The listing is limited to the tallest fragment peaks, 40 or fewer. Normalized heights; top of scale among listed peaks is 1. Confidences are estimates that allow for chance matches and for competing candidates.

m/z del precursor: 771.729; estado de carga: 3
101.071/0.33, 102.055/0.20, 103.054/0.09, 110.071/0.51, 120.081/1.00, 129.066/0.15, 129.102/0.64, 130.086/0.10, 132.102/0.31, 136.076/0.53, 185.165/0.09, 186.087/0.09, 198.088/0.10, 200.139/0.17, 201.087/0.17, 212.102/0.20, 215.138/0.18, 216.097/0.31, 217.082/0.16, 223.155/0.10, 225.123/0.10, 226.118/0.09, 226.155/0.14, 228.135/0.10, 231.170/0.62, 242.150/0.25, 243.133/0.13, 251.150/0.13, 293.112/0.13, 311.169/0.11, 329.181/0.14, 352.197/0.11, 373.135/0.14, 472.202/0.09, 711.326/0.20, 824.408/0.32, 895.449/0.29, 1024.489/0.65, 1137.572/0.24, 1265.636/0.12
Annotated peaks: imm Q = 101.071, imm E = 102.055, imm H = 110.071, y(1) = 132.102, b(2) = 215.138, y(2) = 231.170, internal-LQS-18 = 311.169, internal-LQS = 329.181, b(3) = 352.197, b(6) = 711.326, b(7) = 824.408, b(8) = 895.449, b(9) = 1024.489, b(10) = 1137.572, b(11) = 1265.636
Proposed sequence: TLHETELAELQSQISDTSVVL (prob. 99%)
Theoretical neutral mass: 2312.1747 Da | Share of listed intensity explained: 45% | Cleavages seen: 10 of 20 | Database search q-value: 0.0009 | Protein: Keratin, type II cytoskeletal 7 (Krt7, Q9DCV7) | Residues: 221-241 | Taxon: Mus musculus | Observed mass: 2312.165 Da | Stretches of unproven order: T1-L2, E4-E6, S12-V19

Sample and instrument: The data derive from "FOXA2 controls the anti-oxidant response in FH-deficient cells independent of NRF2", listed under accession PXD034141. In terms of species, the sample is from Mus musculus. Conditions of this sample: strain: Fh1-/- clone 1 cell line; material: cells; genotype: Fh1 knockout; time: 48 hours culture; extract: RIME immunoprecipitation, on-bead tryptic digest. Digested with trypsin. Fragmentation was carried out by HCD, with Q Exactive HF as the instrument.